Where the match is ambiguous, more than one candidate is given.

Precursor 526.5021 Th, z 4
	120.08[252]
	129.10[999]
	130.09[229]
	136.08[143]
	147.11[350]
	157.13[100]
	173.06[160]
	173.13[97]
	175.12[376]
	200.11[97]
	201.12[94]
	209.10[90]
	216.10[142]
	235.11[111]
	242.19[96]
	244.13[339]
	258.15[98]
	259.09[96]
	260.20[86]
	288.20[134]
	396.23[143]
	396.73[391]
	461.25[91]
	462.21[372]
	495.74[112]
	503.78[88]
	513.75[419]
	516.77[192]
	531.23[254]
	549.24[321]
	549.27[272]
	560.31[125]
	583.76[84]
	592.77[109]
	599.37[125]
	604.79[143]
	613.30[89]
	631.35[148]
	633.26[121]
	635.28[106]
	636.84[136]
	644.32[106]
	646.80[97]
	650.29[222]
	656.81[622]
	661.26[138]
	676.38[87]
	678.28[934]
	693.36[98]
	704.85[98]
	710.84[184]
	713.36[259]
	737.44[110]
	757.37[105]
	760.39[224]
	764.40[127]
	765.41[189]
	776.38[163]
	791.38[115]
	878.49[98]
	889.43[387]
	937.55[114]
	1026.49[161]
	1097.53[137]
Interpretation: (+43.01)-RFDSELSQAHEEAQREK
Assignment confidence: 99%
Alternatives: none
PTMs: carbamylation on the N-terminus | Calculated monoisotopic mass: 2101.9777 Da | Intensity explained: 62% | Protein: Unconventional myosin-XVIIIa (MYO18A, Q92614) | Protein positions: 1462-1478 | Measured neutral mass: 2101.979 Da | Order taken from the database: F2-D3, Q14-E16
Identified fragments: 147.11 -> y1; 560.31 -> y4; 631.35 -> y5; 760.39 -> y6; 889.43 -> y7; 1026.49 -> y8; 513.75 -> y8++; 1097.53 -> y9; 549.27 -> y9++; 613.30 -> y10++; 656.81 -> y11++; 713.36 -> y12++; 200.11 -> b1; 462.21 -> b3; 549.24 -> b4; 678.28 -> b5; 129.10 -> y1-H2O; 130.09 -> y1-NH3; 258.15 -> y2-H2O; 604.79 -> y10-NH3++; 704.85 -> y12-NH3++; 531.23 -> b4-H2O; 661.26 -> b5-NH3; 650.29 -> a5; 173.13 -> int LS-CO; 201.12 -> int LS; 209.10 -> int AH; 216.10 -> int SQ; 259.09 -> int EE; 120.08 -> F immonium

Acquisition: Organism(s): Homo sapiens. The sample: clinical group: histologically normal; time: adult; material: natural killer cells; extract: basic reversed-phase peptide fractionation; method: basic reversed-phase fractionation, LTQ Orbitrap Elite; fraction: 16. Enzymatic digestion was performed using trypsin. The fragmentation method was HCD.